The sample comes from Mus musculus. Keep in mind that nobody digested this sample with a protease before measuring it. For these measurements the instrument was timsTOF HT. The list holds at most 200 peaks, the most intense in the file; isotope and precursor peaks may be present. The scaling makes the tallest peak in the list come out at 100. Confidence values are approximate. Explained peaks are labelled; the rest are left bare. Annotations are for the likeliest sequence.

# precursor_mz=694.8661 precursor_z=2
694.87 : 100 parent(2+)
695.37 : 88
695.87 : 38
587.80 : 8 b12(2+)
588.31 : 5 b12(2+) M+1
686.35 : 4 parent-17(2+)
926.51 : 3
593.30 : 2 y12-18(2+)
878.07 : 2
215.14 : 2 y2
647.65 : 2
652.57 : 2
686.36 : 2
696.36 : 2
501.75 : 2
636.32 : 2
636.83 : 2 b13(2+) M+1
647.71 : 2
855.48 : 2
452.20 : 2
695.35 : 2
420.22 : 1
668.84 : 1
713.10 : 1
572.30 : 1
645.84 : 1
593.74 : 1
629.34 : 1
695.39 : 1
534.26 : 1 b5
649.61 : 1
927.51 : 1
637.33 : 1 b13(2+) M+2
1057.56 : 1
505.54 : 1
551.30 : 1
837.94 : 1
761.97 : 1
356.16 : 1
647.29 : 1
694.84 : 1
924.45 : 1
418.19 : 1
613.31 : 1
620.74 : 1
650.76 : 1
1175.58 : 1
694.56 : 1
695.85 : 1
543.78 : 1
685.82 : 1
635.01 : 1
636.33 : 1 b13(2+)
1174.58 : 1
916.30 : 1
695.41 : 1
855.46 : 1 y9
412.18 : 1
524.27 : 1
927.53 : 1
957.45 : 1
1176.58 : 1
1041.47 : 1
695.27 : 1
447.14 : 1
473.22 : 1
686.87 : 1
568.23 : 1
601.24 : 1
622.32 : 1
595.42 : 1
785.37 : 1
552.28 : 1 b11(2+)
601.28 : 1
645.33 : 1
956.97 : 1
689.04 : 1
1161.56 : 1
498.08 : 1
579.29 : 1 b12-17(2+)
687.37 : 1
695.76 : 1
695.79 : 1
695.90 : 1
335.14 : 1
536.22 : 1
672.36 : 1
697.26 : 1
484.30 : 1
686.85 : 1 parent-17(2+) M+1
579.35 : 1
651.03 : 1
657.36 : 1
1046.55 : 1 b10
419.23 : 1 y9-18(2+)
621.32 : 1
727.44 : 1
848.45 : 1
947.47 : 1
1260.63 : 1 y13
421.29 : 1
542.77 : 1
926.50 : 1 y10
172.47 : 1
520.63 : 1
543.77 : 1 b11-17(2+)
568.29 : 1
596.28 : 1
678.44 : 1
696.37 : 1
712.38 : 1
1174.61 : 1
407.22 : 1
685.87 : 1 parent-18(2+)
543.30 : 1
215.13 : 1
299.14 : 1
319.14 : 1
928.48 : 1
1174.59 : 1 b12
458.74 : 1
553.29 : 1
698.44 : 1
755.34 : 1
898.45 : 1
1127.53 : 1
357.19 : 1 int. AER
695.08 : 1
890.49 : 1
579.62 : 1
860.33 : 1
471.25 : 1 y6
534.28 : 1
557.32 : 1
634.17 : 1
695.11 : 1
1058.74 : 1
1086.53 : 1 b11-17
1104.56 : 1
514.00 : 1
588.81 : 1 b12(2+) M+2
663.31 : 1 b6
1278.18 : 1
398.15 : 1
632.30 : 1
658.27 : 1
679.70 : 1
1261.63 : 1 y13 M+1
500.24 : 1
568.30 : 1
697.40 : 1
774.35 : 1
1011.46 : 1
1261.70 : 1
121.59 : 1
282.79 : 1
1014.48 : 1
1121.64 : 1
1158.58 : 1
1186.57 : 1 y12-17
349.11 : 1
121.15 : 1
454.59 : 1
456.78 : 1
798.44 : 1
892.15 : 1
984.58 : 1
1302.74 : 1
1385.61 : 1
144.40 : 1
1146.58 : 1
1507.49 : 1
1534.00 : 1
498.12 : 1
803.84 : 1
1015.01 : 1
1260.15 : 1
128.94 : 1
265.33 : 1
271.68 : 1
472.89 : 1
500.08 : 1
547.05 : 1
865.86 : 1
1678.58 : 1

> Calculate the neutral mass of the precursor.
Result 1387.718 Da; calc: (m/z − 1.00728) × 2.

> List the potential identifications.
KGNYAERVGAGAPV (99%)

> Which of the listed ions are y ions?
y2, y6, y9, y10 and y13.

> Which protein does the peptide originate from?
Histone H2A.J (H2aj, Q8R1M2), residues 37 to 50 (not unique: other genes encoding it, 3).

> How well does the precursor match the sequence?
Calculated m/z: 694.8677; error: -2.3 ppm.

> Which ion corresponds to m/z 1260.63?
Identity of m/z 1260.63: y13 - the last 13 residues (GNYAERVGAGAPV), charge 1+.